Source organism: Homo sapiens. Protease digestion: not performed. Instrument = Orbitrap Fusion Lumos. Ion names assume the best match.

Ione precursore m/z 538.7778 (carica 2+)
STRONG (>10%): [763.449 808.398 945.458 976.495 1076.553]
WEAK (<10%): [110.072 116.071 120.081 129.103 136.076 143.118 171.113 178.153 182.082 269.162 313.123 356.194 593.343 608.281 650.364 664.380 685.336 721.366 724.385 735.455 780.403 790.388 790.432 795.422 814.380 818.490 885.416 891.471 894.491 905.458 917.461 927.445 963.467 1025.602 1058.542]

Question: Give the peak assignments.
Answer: {"269.162": "y2", "356.194": "y3", "608.281": "b5", "721.366": "b6", "808.398": "b7", "945.458": "b8", "790.388": "b7-H2O", "927.445": "b8-H2O", "780.403": "a7", "917.461": "a8", "1076.553": "prec", "110.072": "imm(H)"}

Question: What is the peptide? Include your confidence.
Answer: (pyro)-QRNPEISHL (confidence 99%)
Likely interfering peptide: VADKVHLMY, charge 2, m/z 538.28; its peaks: b2 171.113, y1 182.082, y2 313.123, b6 650.364, b7 763.449, y6 790.432, b8 894.491, y7 905.458, y8 976.495